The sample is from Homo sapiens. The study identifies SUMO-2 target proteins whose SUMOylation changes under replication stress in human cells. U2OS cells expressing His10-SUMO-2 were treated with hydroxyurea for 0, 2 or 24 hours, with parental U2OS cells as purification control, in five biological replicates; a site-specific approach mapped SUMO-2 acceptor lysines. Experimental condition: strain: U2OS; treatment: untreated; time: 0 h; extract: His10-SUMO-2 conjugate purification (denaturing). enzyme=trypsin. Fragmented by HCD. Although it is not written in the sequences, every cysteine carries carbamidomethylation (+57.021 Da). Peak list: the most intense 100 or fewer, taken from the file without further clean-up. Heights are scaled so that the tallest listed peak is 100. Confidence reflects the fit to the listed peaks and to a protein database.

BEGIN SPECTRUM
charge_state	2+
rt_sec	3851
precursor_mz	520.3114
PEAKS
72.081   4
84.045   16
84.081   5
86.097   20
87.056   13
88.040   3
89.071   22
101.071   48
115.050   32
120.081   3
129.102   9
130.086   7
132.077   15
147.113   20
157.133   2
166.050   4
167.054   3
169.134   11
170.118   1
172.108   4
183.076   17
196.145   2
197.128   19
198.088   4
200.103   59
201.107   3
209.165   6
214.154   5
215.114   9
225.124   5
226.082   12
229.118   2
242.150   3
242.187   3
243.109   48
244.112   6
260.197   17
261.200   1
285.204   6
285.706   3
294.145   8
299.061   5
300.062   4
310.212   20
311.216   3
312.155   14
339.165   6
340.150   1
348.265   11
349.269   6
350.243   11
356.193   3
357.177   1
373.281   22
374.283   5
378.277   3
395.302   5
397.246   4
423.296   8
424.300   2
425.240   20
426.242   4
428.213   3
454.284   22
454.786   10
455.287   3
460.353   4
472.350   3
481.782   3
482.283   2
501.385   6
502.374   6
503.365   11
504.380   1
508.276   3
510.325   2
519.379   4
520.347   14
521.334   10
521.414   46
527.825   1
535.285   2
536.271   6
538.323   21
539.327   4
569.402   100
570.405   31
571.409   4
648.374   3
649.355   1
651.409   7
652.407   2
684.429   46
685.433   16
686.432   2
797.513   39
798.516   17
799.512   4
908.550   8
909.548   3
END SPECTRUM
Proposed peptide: [Carbamyl]-AQIDPVLLK
Confidence: very high
Calculated mass: 1038.6073 Da
Mass error: +0.9 ppm
From protein: Remodeling and spacing factor 1 (RSF1, Q96T23)
Position in protein: 207-215
Organism: Homo sapiens
Precursor neutral mass: 1038.608 Da
Residues whose order the peaks leave open: none
Assigned peaks: 72.081 (Imm-V), 84.045 (Imm-Q-17), 84.081 (Imm-K-17), 86.097 (Imm-L/I), 87.056 (a1), 88.040 (Imm-D), 101.071 (Imm-Q), 115.050 (b1), 129.102 (y1-18), 130.086 (y1-17), 147.113 (y1), 169.134 (internal-PV-28), 197.128 (internal-PV), 214.154 (internal-QI-28), 215.114 (a2), 226.082 (b2-17), 229.118 (internal-ID), 242.150 (internal-QI), 242.187 (y2-18), 243.109 (b2), 244.112 (b2 isotope), 260.197 (y2), 261.200 (y2 isotope), 285.204 (y5^2+), 285.706 (y5^2+ isotope), 310.212 (internal-PVL), 311.216 (internal-PVL isotope), 312.155 (internal-DPV), 339.165 (b3-17), 356.193 (b3), 357.177 (internal-QID), 373.281 (y3), 374.283 (y3 isotope), 423.296 (internal-PVLL), 424.300 (internal-PVLL isotope), 425.240 (internal-IDPV), 426.242 (internal-IDPV isotope), 454.284 (y8-18^2+), 454.786 (y8-18^2+ isotope), 455.287 (y8-18^2+ 2nd isotope), 472.350 (y4), 569.402 (y5), 570.405 (y5 isotope), 571.409 (y5 2nd isotope), 684.429 (y6), 685.433 (y6 isotope), 686.432 (y6 2nd isotope), 797.513 (y7), 798.516 (y7 isotope), 799.512 (y7 2nd isotope), 908.550 (y8-17), 909.548 (y8-17 isotope)